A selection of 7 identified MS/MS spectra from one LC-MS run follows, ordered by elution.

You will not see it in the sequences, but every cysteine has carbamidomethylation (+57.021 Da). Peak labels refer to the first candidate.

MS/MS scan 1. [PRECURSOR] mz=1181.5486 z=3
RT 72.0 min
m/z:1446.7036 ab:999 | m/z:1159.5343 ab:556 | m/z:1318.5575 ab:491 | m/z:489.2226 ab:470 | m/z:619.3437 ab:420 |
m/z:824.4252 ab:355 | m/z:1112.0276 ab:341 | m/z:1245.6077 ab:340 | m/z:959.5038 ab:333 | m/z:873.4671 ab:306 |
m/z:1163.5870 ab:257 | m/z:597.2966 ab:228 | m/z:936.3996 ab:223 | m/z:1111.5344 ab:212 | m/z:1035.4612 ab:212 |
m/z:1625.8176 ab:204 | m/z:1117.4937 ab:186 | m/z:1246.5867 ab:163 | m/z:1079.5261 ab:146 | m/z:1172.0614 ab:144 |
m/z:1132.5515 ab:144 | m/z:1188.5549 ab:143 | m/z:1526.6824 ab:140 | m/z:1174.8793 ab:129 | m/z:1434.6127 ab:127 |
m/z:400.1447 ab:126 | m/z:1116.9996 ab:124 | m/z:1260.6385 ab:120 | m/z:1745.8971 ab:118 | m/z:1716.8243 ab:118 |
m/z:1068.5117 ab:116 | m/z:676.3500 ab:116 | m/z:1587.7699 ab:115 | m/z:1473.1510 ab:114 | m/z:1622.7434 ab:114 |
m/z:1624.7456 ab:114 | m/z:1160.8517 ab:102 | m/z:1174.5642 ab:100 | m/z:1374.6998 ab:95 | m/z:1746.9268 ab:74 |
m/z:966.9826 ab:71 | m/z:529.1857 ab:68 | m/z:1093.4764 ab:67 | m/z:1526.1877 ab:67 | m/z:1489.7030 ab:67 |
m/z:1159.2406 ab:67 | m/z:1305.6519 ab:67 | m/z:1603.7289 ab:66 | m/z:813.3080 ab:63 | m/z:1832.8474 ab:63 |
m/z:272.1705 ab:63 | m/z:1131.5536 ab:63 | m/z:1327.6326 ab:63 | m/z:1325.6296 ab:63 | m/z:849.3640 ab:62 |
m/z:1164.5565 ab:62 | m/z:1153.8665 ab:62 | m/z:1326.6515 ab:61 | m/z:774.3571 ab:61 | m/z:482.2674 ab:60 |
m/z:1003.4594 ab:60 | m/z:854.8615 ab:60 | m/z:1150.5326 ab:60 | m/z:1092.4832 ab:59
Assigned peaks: 489.2226 -> y4 | 774.3571 -> y6 | 1092.4832 -> y9 | 1318.5575 -> y11 | 854.8615 -> y14^2+ | 482.2674 -> b4 | 597.2966 -> b5 | 824.4252 -> b8 | 1163.5870 -> b11 | 1326.6515 -> b12 | 1489.7030 -> b13 | 1716.8243 -> b15 | 1111.5344 -> b19^2+ | 1526.1877 -> b26^2+ | 1434.6127 -> y24-H2O^2+ | 1174.8793 -> prec-NH3^3+ | 1112.0276 -> b19^2+ 13C | 1526.6824 -> b26^2+ 13C
Match: RPLDDGGIPIEYYQVDKM(ox)DPETGCWVPCGR isolated at M+3 (probable)
Calculated monoisotopic mass: 3538.5956 Da
Bond coverage: 12 of 29
Order not fixed by the main ion series: R1-D4, G6-I8, P9-E11, Q14-V15, K17-D19, P20-E21, T22-C24, W25-V26, P27-R30

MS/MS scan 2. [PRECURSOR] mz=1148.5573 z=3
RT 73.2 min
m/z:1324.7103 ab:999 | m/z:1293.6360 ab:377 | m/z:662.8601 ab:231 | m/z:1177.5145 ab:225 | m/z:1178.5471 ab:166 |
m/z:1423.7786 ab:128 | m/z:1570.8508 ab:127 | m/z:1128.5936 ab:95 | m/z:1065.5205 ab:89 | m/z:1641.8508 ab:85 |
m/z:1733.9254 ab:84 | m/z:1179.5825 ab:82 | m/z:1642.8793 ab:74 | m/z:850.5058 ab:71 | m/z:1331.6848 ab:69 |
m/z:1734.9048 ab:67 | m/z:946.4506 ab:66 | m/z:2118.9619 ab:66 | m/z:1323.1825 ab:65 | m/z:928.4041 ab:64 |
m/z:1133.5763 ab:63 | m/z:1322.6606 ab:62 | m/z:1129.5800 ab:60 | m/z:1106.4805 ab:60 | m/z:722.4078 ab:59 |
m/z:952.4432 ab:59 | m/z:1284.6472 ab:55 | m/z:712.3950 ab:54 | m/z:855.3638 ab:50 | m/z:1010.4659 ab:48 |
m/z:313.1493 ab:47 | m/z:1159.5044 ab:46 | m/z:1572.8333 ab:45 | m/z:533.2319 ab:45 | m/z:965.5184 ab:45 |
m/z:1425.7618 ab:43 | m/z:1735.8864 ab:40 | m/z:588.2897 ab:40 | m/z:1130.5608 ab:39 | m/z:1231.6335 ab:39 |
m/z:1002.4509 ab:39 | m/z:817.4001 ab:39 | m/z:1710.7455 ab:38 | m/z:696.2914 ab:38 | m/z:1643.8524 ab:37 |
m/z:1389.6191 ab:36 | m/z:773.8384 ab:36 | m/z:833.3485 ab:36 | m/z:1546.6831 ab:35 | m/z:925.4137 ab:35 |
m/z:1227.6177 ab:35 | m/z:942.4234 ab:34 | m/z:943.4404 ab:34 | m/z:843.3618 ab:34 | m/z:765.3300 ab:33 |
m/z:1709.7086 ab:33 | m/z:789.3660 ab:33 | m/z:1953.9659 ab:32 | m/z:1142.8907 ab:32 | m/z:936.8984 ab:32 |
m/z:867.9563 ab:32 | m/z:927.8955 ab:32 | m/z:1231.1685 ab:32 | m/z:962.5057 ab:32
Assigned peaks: 722.4078 -> y6 | 850.5058 -> y7 | 965.5184 -> y8 | 1128.5936 -> y9 | 1324.7103 -> y11 | 662.8601 -> y11^2+ | 1423.7786 -> y12 | 712.3950 -> y12^2+ | 1570.8508 -> y13 | 1733.9254 -> y14 | 1953.9659 -> y16 | 1133.5763 -> y19^2+ | 588.2897 -> b6 | 817.4001 -> b8 | 946.4506 -> b9 | 1106.4805 -> b10 | 1177.5145 -> b11 | 1546.6831 -> b15 | 773.8384 -> b15^2+ | 855.3638 -> b16^2+ | 936.8984 -> b17^2+ | 2118.9619 -> b19 | 1389.6191 -> b25^2+ | 1159.5044 -> b11-H2O | 765.3300 -> b15-NH3^2+ | 927.8955 -> b17-H2O^2+ | 928.4041 -> b17-NH3^2+ | 313.1493 -> int PNT | 533.2319 -> int PNTGY
Match: SGSLKDQTECAPNTGYYFVPVYDKGEYLLK isolated at M+1 (confident)
Calculated monoisotopic mass: 3441.6439 Da
Bond coverage: 16 of 29
Order not fixed by the main ion series: S1-D6, Q7-T8, P12-T14, P20-V21, E26-K30

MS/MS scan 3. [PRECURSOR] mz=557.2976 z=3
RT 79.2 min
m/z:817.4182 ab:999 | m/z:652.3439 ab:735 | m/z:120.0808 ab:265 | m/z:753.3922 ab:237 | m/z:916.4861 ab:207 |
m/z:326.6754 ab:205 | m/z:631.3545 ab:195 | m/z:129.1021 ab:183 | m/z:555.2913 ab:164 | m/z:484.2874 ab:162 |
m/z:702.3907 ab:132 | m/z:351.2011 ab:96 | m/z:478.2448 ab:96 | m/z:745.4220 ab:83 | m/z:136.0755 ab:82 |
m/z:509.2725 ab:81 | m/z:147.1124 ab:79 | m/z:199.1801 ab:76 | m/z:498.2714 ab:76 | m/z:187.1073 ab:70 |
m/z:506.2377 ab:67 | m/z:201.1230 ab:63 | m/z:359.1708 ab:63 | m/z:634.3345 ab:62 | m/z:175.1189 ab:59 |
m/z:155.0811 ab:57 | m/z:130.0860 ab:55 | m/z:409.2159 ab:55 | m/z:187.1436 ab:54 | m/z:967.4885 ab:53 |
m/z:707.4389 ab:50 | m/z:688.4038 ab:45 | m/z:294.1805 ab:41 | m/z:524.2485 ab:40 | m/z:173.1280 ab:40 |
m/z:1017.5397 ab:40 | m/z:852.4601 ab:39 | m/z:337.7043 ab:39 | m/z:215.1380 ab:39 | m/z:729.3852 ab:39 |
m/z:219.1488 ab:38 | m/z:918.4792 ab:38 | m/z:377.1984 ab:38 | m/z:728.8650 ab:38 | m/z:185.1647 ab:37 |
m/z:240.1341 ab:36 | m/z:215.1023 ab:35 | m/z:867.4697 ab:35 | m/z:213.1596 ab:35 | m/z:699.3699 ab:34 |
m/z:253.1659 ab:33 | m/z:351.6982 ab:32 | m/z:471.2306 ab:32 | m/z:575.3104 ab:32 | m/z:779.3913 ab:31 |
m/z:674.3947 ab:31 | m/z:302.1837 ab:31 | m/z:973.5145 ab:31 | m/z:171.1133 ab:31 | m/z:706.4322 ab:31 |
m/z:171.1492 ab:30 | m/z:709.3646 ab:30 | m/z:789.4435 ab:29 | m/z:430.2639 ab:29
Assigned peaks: 147.1124 -> y1 | 294.1805 -> y2 | 351.2011 -> y3 | 498.2714 -> y4 | 555.2913 -> y5 | 652.3439 -> y6 | 326.6754 -> y6^2+ | 753.3922 -> y7 | 377.1984 -> y7^2+ | 852.4601 -> y8 | 967.4885 -> y9 | 484.2874 -> b4 | 631.3545 -> b5 | 702.3907 -> b6 | 351.6982 -> b6^2+ | 817.4182 -> b7 | 409.2159 -> b7^2+ | 916.4861 -> b8 | 1017.5397 -> b9 | 509.2725 -> b9^2+ | 129.1021 -> y1-H2O | 130.0860 -> y1-NH3 | 253.1659 -> b2-NH3 | 674.3947 -> a6 | 155.0811 -> int PG | 173.1280 -> int VT-CO | 187.1073 -> int VD-CO | 201.1230 -> int VT | 215.1023 -> int VD | 359.1708 -> int PGFG | 506.2377 -> int PGFGF | 120.0808 -> imm. F
Match: LRVDFADVTPGFGFK isolated at M+1 (confident)
Calculated monoisotopic mass: 1667.8671 Da
Bond coverage: 11 of 14
Order not fixed by the main ion series: L1-D4

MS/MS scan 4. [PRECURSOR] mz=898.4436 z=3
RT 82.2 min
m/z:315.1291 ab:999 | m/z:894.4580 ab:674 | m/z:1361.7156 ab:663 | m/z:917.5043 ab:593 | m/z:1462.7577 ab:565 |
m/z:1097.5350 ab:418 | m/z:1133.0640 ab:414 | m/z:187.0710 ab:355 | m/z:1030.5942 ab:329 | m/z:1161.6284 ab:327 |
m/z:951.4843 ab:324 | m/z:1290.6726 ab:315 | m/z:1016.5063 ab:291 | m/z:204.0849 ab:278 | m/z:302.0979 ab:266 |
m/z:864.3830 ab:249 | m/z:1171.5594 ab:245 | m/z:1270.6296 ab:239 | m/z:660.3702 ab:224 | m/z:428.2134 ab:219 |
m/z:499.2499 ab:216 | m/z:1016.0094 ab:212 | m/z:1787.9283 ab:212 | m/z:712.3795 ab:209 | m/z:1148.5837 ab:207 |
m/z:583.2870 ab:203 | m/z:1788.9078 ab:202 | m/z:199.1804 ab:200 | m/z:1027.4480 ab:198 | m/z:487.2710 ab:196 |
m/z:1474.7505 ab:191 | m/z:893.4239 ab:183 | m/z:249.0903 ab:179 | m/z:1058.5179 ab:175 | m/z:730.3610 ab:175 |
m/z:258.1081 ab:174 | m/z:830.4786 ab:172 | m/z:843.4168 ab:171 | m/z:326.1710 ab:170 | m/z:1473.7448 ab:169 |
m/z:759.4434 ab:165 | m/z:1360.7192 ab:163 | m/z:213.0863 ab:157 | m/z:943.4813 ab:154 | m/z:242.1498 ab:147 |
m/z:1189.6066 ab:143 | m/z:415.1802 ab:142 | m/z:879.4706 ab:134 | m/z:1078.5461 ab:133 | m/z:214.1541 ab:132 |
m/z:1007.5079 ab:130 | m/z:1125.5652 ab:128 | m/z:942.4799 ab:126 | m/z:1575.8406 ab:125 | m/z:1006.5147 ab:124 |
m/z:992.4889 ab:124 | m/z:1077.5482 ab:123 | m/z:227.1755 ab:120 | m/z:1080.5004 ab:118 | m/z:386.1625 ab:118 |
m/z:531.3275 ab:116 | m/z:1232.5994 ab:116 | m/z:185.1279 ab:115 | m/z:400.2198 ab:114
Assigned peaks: 531.3275 -> y4 | 660.3702 -> y5 | 759.4434 -> y6 | 830.4786 -> y7 | 917.5043 -> y8 | 1030.5942 -> y9 | 1161.6284 -> y10 | 1290.6726 -> y11 | 1361.7156 -> y12 | 1462.7577 -> y13 | 1575.8406 -> y14 | 1787.9283 -> y16 | 894.4580 -> y16^2+ | 951.4843 -> y17^2+ | 1016.0094 -> y18^2+ | 1097.5350 -> y19^2+ | 1133.0640 -> y20^2+ | 1189.6066 -> y21^2+ | 187.0710 -> b2 | 315.1291 -> b3 | 428.2134 -> b4 | 499.2499 -> b5 | 942.4799 -> y17-H2O^2+ | 1007.5079 -> y18-NH3^2+ | 400.2198 -> a4 | 185.1279 -> int IA | 213.0863 -> int PD | 214.1541 -> int QI-CO | 242.1498 -> int QI | 258.1081 -> int EQ | 326.1710 -> int PDI | 1016.5063 -> y18^2+ 13C
Match: GEQIAYENPDITAEMISAVEEVRK isolated at M+1 (confident)
Calculated monoisotopic mass: 2691.3062 Da
Bond coverage: 18 of 23
Order not fixed by the main ion series: G1-E2, P9-D10, E21-K24

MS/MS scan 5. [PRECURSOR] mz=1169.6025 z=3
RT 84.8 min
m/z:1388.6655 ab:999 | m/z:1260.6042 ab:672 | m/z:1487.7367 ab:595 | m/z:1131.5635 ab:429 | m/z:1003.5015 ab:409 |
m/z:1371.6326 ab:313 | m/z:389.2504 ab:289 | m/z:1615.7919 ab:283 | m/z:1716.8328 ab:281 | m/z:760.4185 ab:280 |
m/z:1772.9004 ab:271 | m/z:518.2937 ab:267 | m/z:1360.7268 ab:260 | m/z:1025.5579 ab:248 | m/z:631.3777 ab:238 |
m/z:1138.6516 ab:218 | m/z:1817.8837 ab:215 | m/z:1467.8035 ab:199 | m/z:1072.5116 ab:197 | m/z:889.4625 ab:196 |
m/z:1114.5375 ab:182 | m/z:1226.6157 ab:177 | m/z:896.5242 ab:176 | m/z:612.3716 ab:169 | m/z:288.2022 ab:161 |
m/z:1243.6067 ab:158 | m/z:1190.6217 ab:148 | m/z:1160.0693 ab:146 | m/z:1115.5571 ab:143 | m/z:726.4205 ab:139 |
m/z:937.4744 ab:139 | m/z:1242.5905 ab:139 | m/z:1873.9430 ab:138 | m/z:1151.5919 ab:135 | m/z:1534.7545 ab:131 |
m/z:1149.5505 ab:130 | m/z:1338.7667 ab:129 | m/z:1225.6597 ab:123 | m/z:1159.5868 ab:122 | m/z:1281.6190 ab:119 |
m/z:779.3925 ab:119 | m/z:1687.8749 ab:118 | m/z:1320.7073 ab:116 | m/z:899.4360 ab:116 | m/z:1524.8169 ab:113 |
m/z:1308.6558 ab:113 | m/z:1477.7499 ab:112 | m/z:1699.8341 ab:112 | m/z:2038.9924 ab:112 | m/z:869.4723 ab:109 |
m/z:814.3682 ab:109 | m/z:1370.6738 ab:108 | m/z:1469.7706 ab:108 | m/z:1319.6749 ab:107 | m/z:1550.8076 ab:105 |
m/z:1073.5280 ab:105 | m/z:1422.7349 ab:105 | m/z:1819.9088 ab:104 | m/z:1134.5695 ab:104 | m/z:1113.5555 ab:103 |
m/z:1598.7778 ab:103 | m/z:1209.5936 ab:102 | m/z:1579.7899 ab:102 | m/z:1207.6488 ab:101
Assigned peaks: 288.2022 -> y2 | 389.2504 -> y3 | 518.2937 -> y4 | 631.3777 -> y5 | 760.4185 -> y6 | 889.4625 -> y7 | 1003.5015 -> y8 | 1131.5635 -> y9 | 1260.6042 -> y10 | 1388.6655 -> y11 | 1487.7367 -> y12 | 1615.7919 -> y13 | 1716.8328 -> y14 | 1817.8837 -> y15 | 612.3716 -> b6 | 726.4205 -> b7 | 896.5242 -> b9 | 1025.5579 -> b10 | 1138.6516 -> b11 | 1338.7667 -> b13 | 1467.8035 -> b14 | 1524.8169 -> b15 | 1687.8749 -> b16 | 1308.6558 -> b24^2+ | 1113.5555 -> y9-H2O | 1114.5375 -> y9-NH3 | 1242.5905 -> y10-H2O | 1371.6326 -> y11-NH3 | 1598.7778 -> y13-NH3 | 1699.8341 -> y14-NH3
Match: GLVDKVNGLELSIEGYTTQVQEQNEELETLR isolated at M+2 (confident)
Calculated monoisotopic mass: 3503.7631 Da
Bond coverage: 22 of 30
Order not fixed by the main ion series: G1-V6, G8-L9, S12-I13, L30-R31

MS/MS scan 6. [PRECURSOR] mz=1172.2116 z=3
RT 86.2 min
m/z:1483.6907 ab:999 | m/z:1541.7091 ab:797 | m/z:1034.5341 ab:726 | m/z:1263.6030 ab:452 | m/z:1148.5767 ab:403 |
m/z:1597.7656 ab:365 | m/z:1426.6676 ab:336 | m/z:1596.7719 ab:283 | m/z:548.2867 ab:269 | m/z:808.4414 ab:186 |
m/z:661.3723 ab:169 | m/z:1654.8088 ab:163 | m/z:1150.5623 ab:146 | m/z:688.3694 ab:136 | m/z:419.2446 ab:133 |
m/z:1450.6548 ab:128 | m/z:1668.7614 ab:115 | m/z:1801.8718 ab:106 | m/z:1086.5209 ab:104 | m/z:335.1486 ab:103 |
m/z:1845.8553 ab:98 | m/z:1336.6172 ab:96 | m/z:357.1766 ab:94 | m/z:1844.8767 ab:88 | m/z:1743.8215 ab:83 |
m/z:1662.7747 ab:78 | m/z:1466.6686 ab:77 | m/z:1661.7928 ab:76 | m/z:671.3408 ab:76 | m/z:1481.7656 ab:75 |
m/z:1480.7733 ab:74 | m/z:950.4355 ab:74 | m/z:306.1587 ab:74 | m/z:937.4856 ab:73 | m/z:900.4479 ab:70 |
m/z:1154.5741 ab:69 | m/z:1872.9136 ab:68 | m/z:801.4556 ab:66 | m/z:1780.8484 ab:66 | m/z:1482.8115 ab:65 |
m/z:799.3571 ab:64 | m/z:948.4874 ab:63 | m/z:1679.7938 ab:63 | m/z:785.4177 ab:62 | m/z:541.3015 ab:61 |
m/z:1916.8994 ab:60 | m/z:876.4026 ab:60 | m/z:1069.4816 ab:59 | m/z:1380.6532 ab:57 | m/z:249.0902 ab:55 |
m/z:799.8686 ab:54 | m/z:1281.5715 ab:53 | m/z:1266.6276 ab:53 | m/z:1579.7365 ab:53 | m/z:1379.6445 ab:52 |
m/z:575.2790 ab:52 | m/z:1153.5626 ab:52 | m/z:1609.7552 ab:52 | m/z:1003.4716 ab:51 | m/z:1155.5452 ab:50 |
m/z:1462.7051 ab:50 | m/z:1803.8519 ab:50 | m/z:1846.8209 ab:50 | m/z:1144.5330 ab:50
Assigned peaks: 306.1587 -> y2 | 419.2446 -> y3 | 548.2867 -> y4 | 661.3723 -> y5 | 808.4414 -> y6 | 937.4856 -> y7 | 1034.5341 -> y8 | 1148.5767 -> y9 | 1263.6030 -> y10 | 1426.6676 -> y11 | 1483.6907 -> y12 | 1596.7719 -> y13 | 1743.8215 -> y14 | 1844.8767 -> y15 | 785.4177 -> b9 | 900.4479 -> b10 | 1086.5209 -> b11 | 1336.6172 -> b13 | 1450.6548 -> b14 | 799.3571 -> b15^2+ | 1668.7614 -> b16 | 1466.6686 -> y12-NH3 | 1780.8484 -> y15-CH4SO | 1541.7091 -> y26-NH3^2+ | 1662.7747 -> y29-H2O^2+ | 1069.4816 -> b11-NH3 | 1155.5452 -> b12-H2O | 1579.7365 -> b15-H2O | 876.4026 -> b17-H2O^2+ | 249.0902 -> int TM(ox) | 1597.7656 -> y13 13C
Match: GIGSVDAGKDWSYNFATM(ox)LGYDNPEFIELMR isolated at M+2 (confident)
Calculated monoisotopic mass: 3511.6064 Da
Bond coverage: 20 of 30
Order not fixed by the main ion series: G1-K9, S12-Y13, M30-R31

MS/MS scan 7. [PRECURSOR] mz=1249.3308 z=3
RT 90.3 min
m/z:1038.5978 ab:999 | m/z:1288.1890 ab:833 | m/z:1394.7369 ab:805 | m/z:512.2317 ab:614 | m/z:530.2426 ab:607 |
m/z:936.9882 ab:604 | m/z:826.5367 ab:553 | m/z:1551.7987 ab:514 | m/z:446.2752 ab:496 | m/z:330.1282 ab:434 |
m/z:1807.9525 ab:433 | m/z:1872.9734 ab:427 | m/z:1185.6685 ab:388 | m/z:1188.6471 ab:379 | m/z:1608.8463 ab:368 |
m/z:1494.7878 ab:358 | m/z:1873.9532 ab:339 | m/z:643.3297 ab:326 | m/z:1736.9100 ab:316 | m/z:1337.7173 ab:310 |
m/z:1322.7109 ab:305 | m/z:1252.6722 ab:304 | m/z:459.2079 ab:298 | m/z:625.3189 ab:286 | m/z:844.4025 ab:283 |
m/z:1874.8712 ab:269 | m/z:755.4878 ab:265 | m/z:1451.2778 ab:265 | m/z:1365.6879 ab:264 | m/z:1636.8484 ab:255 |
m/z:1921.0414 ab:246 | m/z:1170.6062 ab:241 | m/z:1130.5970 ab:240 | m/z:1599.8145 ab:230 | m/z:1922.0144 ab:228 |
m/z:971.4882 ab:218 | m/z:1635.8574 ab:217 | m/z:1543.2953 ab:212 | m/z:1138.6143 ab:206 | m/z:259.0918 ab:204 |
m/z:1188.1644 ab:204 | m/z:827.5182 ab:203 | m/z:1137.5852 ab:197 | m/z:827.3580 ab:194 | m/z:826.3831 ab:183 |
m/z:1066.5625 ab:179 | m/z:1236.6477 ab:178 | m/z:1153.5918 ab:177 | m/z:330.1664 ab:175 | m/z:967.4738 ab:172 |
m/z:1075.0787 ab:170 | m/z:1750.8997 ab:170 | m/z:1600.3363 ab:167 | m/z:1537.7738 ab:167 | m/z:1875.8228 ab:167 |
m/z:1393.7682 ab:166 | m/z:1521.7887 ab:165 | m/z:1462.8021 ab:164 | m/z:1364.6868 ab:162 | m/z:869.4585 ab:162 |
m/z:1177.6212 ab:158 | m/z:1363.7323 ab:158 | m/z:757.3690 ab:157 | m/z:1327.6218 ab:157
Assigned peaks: 446.2752 -> y3 | 755.4878 -> y6 | 1038.5978 -> y9 | 1185.6685 -> y10 | 1322.7109 -> y11 | 1393.7682 -> y12 | 1635.8574 -> y14 | 1736.9100 -> y15 | 1807.9525 -> y16 | 1921.0414 -> y17 | 1138.6143 -> y20^2+ | 1188.1644 -> y21^2+ | 1252.6722 -> y22^2+ | 1288.1890 -> y23^2+ | 1337.7173 -> y24^2+ | 1394.7369 -> y25^2+ | 1451.2778 -> y26^2+ | 1494.7878 -> y27^2+ | 1551.7987 -> y28^2+ | 330.1664 -> b3 | 459.2079 -> b4 | 530.2426 -> b5 | 643.3297 -> b6 | 757.3690 -> b7 | 844.4025 -> b8 | 1170.6062 -> b11 | 1543.2953 -> y28-NH3^2+ | 512.2317 -> b5-H2O | 625.3189 -> b6-H2O | 826.3831 -> b8-H2O | 1153.5918 -> b11-NH3 | 1872.9734 -> prec^2+ | 259.0918 -> int EE | 330.1282 -> int EEA | 1636.8484 -> y14 13C
Match: SIEEALNSINVAEVQNLLATNQAHFPDAPLVWLK isolated at M+1 (confident)
Calculated monoisotopic mass: 3743.9523 Da
Bond coverage: 22 of 33
Order not fixed by the main ion series: S1-E3, Q15-L17, N21-Q22, P26-A28, P29-V31, W32-K34

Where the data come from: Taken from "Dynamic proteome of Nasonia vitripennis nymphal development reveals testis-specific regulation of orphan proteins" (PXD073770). Derived from Nasonia vitripennis. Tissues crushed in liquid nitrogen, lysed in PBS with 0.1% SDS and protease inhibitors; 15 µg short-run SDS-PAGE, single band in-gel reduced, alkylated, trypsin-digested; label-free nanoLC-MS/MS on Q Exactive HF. The sample was digested using trypsin. Mass spectrometer: Q Exactive HF.